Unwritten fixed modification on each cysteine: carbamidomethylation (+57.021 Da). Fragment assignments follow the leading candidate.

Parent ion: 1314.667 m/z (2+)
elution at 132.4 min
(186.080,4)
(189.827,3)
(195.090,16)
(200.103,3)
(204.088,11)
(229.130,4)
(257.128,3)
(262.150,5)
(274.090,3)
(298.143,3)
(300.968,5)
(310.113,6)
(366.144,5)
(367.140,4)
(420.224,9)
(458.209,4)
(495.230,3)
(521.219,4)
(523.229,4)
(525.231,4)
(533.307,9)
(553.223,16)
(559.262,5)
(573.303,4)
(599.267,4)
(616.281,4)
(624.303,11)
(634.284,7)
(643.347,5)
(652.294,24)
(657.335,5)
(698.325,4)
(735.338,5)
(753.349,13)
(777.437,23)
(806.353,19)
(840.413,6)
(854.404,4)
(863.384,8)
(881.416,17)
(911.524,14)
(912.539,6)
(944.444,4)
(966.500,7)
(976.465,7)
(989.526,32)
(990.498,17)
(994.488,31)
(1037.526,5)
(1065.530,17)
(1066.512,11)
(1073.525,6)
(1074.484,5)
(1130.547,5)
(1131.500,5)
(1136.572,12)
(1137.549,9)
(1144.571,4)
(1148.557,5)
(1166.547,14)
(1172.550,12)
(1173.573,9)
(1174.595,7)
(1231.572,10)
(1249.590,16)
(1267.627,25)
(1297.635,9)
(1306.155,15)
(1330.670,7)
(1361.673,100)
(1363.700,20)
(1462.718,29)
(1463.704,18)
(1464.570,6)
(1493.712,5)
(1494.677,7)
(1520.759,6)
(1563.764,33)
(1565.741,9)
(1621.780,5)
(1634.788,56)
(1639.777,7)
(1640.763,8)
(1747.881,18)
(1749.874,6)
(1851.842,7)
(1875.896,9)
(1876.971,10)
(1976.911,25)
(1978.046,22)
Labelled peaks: 262.150 is y2 +SR | 420.224 is y4 +SA | 533.307 is y5 +L | 777.437 is y7 +MI | 989.526 is y9 +PD | 1136.572 is y10 +F | 1361.673 is y12 +PQ | 1462.718 is y13 +T | 1563.764 is y14 +T | 1634.788 is y15 +A | 1747.881 is y16 +I | 195.090 is b2 +GH | 310.113 is b3 +N[Deamidated] | 367.140 is b4 +G | 553.223 is b5 +W | 652.294 is b6 +V | 994.488 is b9 +TQI | 1065.530 is b10 +A | 1166.547 is b11 +T | 1267.627 is b12 +T | 1639.777 is b15 +PQF | 1851.842 is b17 +PD | 1148.557 is b21++ | 634.284 is b6-H2O | 863.384 is b8-H2O | 976.465 is b9-H2O | 1249.590 is b12-H2O | 1621.780 is b15-H2O | 1306.155 is p-NH3++
Leading candidate: GHN[Deamidated]GWVTQIATTPQFPDMILSASR (prob. 98%)
Modifications: deamidation on N3
Formula: C116H178N32O36S
Calculated mass: 2627.2802 Da
Matched intensity: 54%
Cleavages seen: 17 of 23
Organism: Homo sapiens
Neutral mass: 2627.319 Da
Residues whose order the peaks leave open: G1-H2, T7-Q8, P13-Q14, P16-D17, M18-I19, S23-R24

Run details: The sample was obtained from Homo sapiens. Conditions of this sample: strain: HK-2; material: cells; treatment: sodium oxalate. Proteins were cut into peptides with trypsin. Instrument = Q Exactive; fragmentation = HCD.